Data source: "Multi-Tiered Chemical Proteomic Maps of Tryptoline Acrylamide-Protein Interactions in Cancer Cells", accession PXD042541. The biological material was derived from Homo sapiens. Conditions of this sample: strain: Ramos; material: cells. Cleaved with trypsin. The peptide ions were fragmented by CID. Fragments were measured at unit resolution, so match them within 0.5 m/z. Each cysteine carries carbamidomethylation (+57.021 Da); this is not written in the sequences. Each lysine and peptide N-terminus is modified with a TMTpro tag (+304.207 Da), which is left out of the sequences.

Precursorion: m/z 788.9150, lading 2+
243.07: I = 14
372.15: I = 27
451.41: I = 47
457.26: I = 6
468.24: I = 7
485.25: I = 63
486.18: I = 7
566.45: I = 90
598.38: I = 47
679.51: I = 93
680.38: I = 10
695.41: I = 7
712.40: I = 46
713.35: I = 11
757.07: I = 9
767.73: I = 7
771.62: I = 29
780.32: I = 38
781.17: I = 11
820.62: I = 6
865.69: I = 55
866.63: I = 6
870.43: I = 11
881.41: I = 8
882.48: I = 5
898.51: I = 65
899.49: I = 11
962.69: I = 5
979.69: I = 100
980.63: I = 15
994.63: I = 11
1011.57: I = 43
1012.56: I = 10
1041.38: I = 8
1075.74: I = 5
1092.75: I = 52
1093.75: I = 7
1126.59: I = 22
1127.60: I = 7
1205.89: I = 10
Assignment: YMIGEVQYGGR
Chance of being right: 40%
Other contenders: M[Oxidation]GSGASAEDK 10%
Neutral mass: 1575.815 Da
Identified fragments (first sequence): b1 (468.24), y6 (679.51), y6+i (680.38), b3-NH3 (695.41), b3 (712.40), b3+i (713.35), parent-H2O^2 (780.32), y8 (865.69), y8+i (866.63), b5 (898.51), b5+i (899.49), b6-H2O (979.69), b6-H2O+i (980.63)